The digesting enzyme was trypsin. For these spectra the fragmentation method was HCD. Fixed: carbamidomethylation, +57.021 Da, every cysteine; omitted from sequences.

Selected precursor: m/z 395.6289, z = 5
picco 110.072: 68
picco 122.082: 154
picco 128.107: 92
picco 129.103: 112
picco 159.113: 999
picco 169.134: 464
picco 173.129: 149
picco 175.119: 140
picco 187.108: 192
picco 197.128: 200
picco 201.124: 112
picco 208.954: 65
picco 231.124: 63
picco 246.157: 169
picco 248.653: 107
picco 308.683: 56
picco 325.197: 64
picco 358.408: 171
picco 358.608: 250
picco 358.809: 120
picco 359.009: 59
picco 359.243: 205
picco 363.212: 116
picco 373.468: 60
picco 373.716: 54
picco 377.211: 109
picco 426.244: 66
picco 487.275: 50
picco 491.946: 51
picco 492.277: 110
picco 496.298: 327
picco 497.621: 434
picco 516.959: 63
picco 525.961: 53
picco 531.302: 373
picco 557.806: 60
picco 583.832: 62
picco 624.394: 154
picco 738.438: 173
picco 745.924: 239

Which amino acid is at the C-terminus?
Residue: arginine (R).

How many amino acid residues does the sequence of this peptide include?
Number of residues: 18.

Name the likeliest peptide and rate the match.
{"SVPVTPARPPPHNKHLAR": "firm"}

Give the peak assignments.
159.11 a2, 169.13 internal-VP-CO, 497.62 y13^3+, 531.30 y14^3+, 496.30 y4, 358.61 y16^5+ 13C, 745.92 y13^2+, 359.24 y3, 197.13 internal-VP, 187.11 b2, 738.44 y6, 358.41 y16^5+, 246.16 y2, 624.39 y5, 173.13 internal-VT-CO, 175.12 y1, 358.81 y16^5+ 13C2, 201.12 internal-VT, 248.65 y4^2+, 110.07 imm H, 426.24 internal-TPAR, 325.20 internal-PAR, 583.83 y10^2+, 359.01 y16^5+ 13C3